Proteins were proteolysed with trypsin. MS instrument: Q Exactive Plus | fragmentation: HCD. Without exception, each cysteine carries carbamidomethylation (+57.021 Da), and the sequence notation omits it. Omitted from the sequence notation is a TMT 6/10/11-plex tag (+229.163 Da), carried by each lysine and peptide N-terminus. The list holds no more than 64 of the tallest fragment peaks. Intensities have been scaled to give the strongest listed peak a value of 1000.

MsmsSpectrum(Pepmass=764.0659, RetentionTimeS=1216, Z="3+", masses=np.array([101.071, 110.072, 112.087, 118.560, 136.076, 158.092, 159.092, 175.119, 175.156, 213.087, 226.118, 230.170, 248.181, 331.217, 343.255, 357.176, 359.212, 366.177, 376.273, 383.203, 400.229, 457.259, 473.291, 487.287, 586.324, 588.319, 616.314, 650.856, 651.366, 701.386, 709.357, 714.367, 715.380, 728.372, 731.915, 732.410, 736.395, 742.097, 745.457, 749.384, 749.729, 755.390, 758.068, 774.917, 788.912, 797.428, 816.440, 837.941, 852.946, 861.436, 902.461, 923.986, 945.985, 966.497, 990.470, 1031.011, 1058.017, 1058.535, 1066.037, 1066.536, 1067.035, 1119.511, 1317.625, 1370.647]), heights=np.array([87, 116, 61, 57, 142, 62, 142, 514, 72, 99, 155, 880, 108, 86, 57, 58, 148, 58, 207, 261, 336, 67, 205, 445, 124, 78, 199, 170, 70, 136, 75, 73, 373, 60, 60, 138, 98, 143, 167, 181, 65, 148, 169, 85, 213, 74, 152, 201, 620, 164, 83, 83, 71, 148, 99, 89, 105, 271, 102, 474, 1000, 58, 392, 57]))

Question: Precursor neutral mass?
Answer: 2289.176 Da, from (m/z − 1.00728) × 3.

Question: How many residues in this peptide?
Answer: 14 residues.

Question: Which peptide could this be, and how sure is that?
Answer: EQEKPTEEFQWPQR
Reliability: near certain, 99%

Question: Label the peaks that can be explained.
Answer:
  230.170 tag ion
  852.946 b10++
  175.119 y1+
  487.287 b4++
  1317.625 y10+
  715.380 b8++
  400.229 y3+
  1058.535 b13++
  383.203 y3-NH3+
  788.912 b9++
  837.941 y11++
  616.314 b3+
  650.856 b7++
  758.068 precursor-H2O+++
  861.436 y6+
  226.118 int(PQ)
  966.497 y13++
  359.212 b1+
  159.092 imm(W)
  990.470 y7+
  101.071 imm(Q)
  331.217 a1+
  902.461 y12++
  588.319 a3+
  714.367 y5+
  945.985 b11++
  158.092 y1-NH3+
  112.087 imm(R-NH3)
  1119.511 y8+

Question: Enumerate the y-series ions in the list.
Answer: y1, y3, y5, y6, y7, y8, y10, y11, y12 and y13.

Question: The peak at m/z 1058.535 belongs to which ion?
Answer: The signal at m/z 1058.535 corresponds to b13++, namely the first 13 residues (EQEKPTEEFQWPQ), charge 2+.

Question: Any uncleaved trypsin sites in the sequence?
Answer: Missed cleavages: none.

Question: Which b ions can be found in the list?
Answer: b1, b3, b4, b7, b8, b9, b10, b11 and b13.